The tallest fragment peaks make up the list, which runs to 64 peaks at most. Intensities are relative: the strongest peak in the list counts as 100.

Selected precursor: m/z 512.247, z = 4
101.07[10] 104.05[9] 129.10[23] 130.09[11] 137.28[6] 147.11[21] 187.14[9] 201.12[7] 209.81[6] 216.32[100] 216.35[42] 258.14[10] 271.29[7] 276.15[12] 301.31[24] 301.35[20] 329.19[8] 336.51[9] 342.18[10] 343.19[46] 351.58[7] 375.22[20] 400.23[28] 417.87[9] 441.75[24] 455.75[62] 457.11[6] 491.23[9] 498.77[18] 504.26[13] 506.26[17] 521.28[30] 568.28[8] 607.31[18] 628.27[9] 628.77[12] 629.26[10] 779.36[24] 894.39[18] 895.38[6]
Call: RSRSPTPQNQDGDTMVEK
Match probability: 99%
Intensity explained: 45%
Cleavages seen: 10 of 17
Assigned peaks: immonium Q (101.07) | immonium M (104.05) | y1-H2O (129.10) | y1-NH3 (130.09) | y1 (147.11) | y2-H2O (258.14) | y2 (276.15) | b9 3+ (342.18) | b6 2+ (343.19) | y3 (375.22) | b8 2+ (455.75) | b9-NH3 2+ (504.26) | y4 (506.26) | b10-NH3 2+ (568.28) | y5 (607.31) | y7 (779.36) | y8 (894.39)

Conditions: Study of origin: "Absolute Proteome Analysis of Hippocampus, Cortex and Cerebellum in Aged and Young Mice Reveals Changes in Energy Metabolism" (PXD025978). Taxonomy: Mus musculus. Conditions of this sample: strain: C57BL/10J; extract: SDS lysate, MED FASP LysC and trypsin digest. Protein cleavage by trypsin. Mass spectrometer Q Exactive HF, fragmentation HCD.